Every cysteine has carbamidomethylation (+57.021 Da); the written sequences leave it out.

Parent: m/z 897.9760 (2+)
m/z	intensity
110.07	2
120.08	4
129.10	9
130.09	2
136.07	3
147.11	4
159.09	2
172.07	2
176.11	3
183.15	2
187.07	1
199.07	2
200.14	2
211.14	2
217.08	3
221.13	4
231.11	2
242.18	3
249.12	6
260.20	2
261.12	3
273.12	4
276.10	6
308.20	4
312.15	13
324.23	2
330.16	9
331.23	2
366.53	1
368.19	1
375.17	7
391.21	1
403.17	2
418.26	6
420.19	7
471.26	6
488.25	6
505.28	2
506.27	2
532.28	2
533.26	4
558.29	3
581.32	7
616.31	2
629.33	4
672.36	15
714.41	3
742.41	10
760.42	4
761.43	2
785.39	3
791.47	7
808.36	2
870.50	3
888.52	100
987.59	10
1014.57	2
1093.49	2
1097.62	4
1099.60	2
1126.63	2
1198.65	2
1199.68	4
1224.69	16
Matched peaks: 120.08 imm F | 129.10 y1-H2O | 130.09 y1-NH3 | 136.07 imm Y | 147.11 y1 | 172.07 internal GN | 183.15 internal PL-CO | 211.14 internal PL | 221.13 a2 | 231.11 b2-H2O | 242.18 y2-H2O | 249.12 b2 | 260.20 y2 | 261.12 internal IM[Oxidation] | 273.12 internal TGN | 276.10 internal M[Oxidation]Q | 308.20 internal PPL | 331.23 y3 | 375.17 internal NIM[Oxidation] | 418.26 y4 | 420.19 b4 | 471.26 internal PPLY | 488.25 internal IM[Oxidation]QV | 505.28 a5 | 532.28 internal PLYSA | 533.26 b5 | 558.29 internal PPLYS | 581.32 y5 | 629.33 internal PPLYSA | 791.47 y7 | 808.36 b7 | 870.50 y8-H2O | 888.52 y8 | 987.59 y9
Suggested sequence: FTGNIM[Oxidation]QVPPLYSALK
Match confidence: near certain
Modifications: oxidation on M6
Elemental formula: C83H131N19O23S
Monoisotopic mass: 1793.9386 Da
Intensity explained: 67%
Backbone bonds with an ion: 11 of 15
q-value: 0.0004
Order not shown by the fragments: F1-T2, G3-N4, M6-Q7, P10-L11

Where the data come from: Proteolysis: trypsin. The instrument was Orbitrap Fusion Lumos.